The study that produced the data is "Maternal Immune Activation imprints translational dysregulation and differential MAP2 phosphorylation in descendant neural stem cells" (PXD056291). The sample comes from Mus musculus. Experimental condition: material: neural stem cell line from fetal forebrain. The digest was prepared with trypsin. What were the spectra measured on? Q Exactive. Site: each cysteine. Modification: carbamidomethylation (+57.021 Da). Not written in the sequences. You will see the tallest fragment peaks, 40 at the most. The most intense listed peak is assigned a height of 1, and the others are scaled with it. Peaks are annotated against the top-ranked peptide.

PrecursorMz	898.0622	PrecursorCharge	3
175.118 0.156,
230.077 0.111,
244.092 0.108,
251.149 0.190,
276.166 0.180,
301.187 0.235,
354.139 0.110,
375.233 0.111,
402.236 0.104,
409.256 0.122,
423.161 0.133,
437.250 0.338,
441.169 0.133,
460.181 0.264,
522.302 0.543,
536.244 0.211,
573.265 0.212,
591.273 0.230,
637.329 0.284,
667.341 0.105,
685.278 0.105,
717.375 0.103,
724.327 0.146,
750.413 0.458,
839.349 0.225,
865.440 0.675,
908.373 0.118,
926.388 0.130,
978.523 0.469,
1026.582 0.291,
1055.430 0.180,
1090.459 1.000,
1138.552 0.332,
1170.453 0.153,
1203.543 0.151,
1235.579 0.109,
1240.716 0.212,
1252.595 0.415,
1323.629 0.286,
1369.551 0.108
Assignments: y1+ 175.118, y2+ 276.166, y3+ 375.233, y4+ 522.302, y5+ 637.329, y6+ 750.413, y7+ 865.440, y8+ 978.523, y9+ 1138.552, y10+ 1252.595, y11+ 1323.629, b2+ 251.149, b7+ 724.327, b8+ 839.349, b9+ 926.388, b10+ 1055.430, b11+ 1170.453, b13+ 1369.551, b13++ 685.278, y10-NH3+ 1235.579, b9-H2O+ 908.373, internal DQ 244.092
ID: LHGADTEDSEDQAANCLDLDFVTR (0.99)
Mods: only the fixed ones
Molecular formula: C110H170N32O45S
Theoretical neutral mass: 2691.1719 Da
Error: -2.6 ppm
Matched intensity: 57%
Backbone bonds with an ion: 17 of 23
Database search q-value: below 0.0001
Measured neutral mass: 2691.165 Da